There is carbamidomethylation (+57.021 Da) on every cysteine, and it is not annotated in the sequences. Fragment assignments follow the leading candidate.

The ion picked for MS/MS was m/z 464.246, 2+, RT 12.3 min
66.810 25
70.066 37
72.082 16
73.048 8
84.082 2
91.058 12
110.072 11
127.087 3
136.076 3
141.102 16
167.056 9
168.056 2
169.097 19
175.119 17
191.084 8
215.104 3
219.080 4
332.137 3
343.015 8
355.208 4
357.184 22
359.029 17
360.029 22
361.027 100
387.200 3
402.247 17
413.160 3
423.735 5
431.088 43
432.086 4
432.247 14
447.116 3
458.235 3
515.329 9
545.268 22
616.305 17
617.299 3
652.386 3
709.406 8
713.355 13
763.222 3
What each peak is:
y1 +R 175.12
y4 +GAV 402.25
y5 +L 515.33
y6 +H 652.39
y7 +G 709.41
y7++ 355.21
b2 +M(ox)A 219.08
b4 +GH 413.16
a2 191.08
parent-CH4SO++ 432.25
imm. V 72.08
imm. H 110.07
Best hit: M(ox)AGHLGAVR, 0.99
Elemental formula: C38H66N14O11S
Calculated mass: 926.4756 Da
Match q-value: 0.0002
From protein: Large ribosomal subunit protein uL3 (rplC, A1B027)
Protein's organism: Paracoccus denitrificans
Likely interfering peptide: VDPASAPDR [z=2] - b2 215.10, y3 387.20, y4 458.24, y5 545.27, y6 616.31, y7 713.36

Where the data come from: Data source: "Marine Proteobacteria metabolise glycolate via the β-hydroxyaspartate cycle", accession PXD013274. The sample under study is from Paracoccus denitrificans PD1222. Conditions of this sample: strain: PD1222; material: cells; time: mid-exponential phase; extract: SDS lysate, tryptic peptides (SP3). Digestion enzyme: trypsin. For these measurements the instrument was Q Exactive.